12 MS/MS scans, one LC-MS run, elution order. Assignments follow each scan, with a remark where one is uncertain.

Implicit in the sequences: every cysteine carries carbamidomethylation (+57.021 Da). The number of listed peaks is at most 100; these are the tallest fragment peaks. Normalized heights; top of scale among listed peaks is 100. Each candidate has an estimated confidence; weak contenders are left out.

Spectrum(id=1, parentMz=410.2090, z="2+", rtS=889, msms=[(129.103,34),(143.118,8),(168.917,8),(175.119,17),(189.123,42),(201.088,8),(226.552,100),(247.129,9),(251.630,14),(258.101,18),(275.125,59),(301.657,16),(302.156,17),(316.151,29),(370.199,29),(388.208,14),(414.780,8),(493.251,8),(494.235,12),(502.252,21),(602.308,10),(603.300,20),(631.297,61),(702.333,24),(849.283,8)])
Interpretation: HHIGGEAV (0.98)
Modified residues: none
Precursor mass error: -0.1 ppm
Bonds covered: 5 of 7
Residues the ladder does not order: none
Ions assigned: 189.123 (y2) | 275.125 (b2) | 388.208 (b3) | 502.252 (b5) | 251.630 (b5 2+) | 631.297 (b6) | 316.151 (b6 2+) | 702.333 (b7) | 370.199 (b3-H2O) | 247.129 (a2) | 603.300 (a6) | 201.088 (EA internal)

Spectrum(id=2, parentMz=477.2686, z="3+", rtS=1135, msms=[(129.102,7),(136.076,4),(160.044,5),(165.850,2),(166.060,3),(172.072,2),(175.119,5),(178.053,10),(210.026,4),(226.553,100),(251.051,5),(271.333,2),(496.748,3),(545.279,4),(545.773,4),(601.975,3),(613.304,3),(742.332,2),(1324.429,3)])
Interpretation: KIVPHLESVHDR (0.90)
Modified residues: none
Precursor mass error: +0.2 ppm
Bonds covered: 4 of 11
Residues the ladder does not order: K1-V3, H5-E7, S8-D11
Ions assigned: 175.119 (y1) | 613.304 (y5) | 496.748 (y8 2+) | 545.279 (y9 2+)

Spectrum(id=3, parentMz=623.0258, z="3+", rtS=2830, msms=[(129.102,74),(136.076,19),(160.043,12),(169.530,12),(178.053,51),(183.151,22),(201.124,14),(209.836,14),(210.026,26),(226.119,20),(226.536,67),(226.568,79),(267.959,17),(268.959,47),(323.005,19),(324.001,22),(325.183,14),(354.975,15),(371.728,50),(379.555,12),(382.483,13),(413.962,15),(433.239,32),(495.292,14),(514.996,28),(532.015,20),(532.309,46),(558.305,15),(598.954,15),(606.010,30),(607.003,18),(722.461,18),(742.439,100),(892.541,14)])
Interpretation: KVPQVAVTSTNPLVTQGK (0.60) or something else (0.40)
Ions assigned: 433.239 (y4) | 532.309 (y5) | 742.439 (y7) | 371.728 (y7 2+) | 722.461 (b7) | 129.102 (y1-H2O) | 892.541 (b9-H2O) | 495.292 (PQVAV internal)

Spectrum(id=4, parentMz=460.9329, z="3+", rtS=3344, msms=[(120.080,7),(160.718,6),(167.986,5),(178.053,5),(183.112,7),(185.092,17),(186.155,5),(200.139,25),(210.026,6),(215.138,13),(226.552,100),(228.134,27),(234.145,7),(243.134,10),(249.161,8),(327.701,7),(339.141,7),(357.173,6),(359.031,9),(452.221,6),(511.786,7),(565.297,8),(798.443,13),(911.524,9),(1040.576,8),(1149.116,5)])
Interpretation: INIEISGHGIISK (0.99)
Modified residues: none
Precursor mass error: -0.3 ppm
Bonds covered: 6 of 12
Residues the ladder does not order: I1-N2, S6-G7, H8-I11, S12-K13
Ions assigned: 234.145 (y2) | 327.701 (y6 2+) | 798.443 (y8) | 911.524 (y9) | 1040.576 (y10) | 228.134 (b2) | 511.786 (y10-H2O 2+) | 200.139 (a2) | 339.141 (SGHG internal) | 357.173 (NIE internal)

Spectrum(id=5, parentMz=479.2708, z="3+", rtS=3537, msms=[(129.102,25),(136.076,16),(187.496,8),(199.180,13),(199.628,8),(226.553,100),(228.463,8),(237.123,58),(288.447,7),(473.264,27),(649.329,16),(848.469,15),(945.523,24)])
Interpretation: TYLLPAKELMTR (0.90)
Modified residues: none
Precursor mass error: +0.1 ppm
Bonds covered: 3 of 11
Residues the ladder does not order: T1-L4, A6-K7, E8-R12
Ions assigned: 649.329 (y5) | 848.469 (y7) | 945.523 (y8) | 473.264 (y8 2+) | 237.123 (a2) | 136.076 (Y immonium)

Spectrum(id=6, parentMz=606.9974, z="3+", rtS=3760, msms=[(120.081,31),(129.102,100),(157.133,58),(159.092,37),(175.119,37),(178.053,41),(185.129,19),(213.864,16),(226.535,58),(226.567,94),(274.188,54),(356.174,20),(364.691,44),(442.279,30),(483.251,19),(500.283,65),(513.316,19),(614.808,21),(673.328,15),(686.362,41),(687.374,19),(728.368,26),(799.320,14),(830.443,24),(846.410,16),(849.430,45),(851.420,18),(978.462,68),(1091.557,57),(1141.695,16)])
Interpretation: AIEDGKYVIGM[Oxidation]IAPAVR (0.45) or AIEEGKYVIGM[Oxidation]VAPAVR (0.45)
Ions assigned for the first candidate: 175.119 (y1) | 274.188 (y2) | 442.279 (y4) | 513.316 (y5) | 185.129 (b2) | 157.133 (a2)
Likely also present: KFESVHLEYWPEVR [z=3] - 500.283 (y4) | 686.362 (y5) | 849.430 (y6) | 1091.557 (y8)

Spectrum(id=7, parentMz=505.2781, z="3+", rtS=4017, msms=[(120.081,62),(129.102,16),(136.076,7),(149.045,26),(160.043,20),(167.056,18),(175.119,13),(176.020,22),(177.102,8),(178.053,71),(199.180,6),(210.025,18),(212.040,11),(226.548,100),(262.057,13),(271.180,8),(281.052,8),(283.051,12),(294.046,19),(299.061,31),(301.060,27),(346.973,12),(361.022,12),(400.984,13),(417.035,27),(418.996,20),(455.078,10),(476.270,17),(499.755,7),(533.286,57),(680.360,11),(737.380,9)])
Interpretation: YKLVVSSGFGGMLR (0.90)
Modified residues: none
Precursor mass error: +0.1 ppm
Bonds covered: 5 of 13
Residues the ladder does not order: Y1-S7, G11-L13
Ions assigned: 175.119 (y1) | 476.270 (y4) | 533.286 (y5) | 680.360 (y6) | 737.380 (y7) | 271.180 (y2-NH3) | 120.081 (F immonium) | 136.076 (Y immonium)

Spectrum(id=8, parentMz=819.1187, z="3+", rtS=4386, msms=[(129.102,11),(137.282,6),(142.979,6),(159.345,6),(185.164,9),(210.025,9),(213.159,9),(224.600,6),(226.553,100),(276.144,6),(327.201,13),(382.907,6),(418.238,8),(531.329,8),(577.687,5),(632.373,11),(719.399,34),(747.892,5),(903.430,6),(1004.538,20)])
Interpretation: VLNIKPILTTDNEGEVSTLATAR (0.90)
Modified residues: none
Precursor mass error: +0.5 ppm
Bonds covered: 7 of 22
Residues the ladder does not order: V1-L2, I4-E13, G14-V16, A20-R23
Ions assigned: 418.238 (y4) | 531.329 (y5) | 632.373 (y6) | 719.399 (y7) | 1004.538 (y10) | 213.159 (b2) | 327.201 (b3) | 185.164 (a2)

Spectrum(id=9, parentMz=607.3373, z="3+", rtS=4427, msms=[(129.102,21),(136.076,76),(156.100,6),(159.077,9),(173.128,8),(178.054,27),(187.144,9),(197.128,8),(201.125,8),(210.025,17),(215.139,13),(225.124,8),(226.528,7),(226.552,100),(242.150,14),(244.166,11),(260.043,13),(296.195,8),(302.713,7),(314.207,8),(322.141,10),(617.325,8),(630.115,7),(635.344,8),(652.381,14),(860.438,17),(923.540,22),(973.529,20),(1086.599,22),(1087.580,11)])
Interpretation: TGYVTLVYGTLTVAHPK (0.90)
Modified residues: none
Precursor mass error: +1.1 ppm
Bonds covered: 7 of 16
Residues the ladder does not order: T1-G2, V4-L6, G9-L11, T12-H15, P16-K17
Ions assigned: 244.166 (y2) | 652.381 (y6) | 923.540 (y9) | 1086.599 (y10) | 159.077 (b2) | 322.141 (b3) | 635.344 (b6) | 129.102 (y1-H2O) | 617.325 (b6-H2O) | 314.207 (VTL internal) | 136.076 (Y immonium)

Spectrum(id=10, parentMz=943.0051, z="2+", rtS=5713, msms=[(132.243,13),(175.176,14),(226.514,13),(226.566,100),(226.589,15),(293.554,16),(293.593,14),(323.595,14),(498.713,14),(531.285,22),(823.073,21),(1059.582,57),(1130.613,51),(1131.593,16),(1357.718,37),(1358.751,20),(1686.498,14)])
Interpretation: LEDGINLAGTLGSIGEIGR (0.60) or something else (0.40)
Ions assigned: 531.285 (y5) | 1059.582 (y11) | 1130.613 (y12) | 1357.718 (y14)

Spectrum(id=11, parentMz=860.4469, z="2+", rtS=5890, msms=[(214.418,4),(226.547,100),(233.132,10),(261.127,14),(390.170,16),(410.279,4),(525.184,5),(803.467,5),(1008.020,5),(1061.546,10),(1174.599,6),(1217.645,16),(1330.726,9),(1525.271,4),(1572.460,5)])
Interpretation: M[Oxidation]LELGVEEFIELGPK (0.90)
Modified residues: oxidation on M1
Precursor mass error: -0.5 ppm
Bonds covered: 5 of 14
Residues the ladder does not order: M1-L2, G5-V6, F9-K15
Ions assigned: 803.467 (y7) | 1061.546 (y9) | 1217.645 (y11) | 1330.726 (y12) | 261.127 (b2) | 390.170 (b3) | 233.132 (a2)

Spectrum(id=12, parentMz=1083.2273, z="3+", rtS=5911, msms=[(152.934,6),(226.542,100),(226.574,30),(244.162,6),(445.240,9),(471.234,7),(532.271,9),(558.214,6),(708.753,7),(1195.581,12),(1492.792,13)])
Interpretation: GNKDIQIIENIPSM[Oxidation]SVVVVGFSWSVSPNSK (0.60) or something else (0.40)
Ions assigned: 445.240 (y4) | 532.271 (y5) | 1195.581 (y11) | 1492.792 (y14)

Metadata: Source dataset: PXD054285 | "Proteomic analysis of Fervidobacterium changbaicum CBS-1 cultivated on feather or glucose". Taxonomy: Fervidobacterium changbaicum. The sample: strain: CBS-1; genome: CP026721. Proteins were cut into peptides with trypsin. Spectra were acquired on Orbitrap Exploris 480.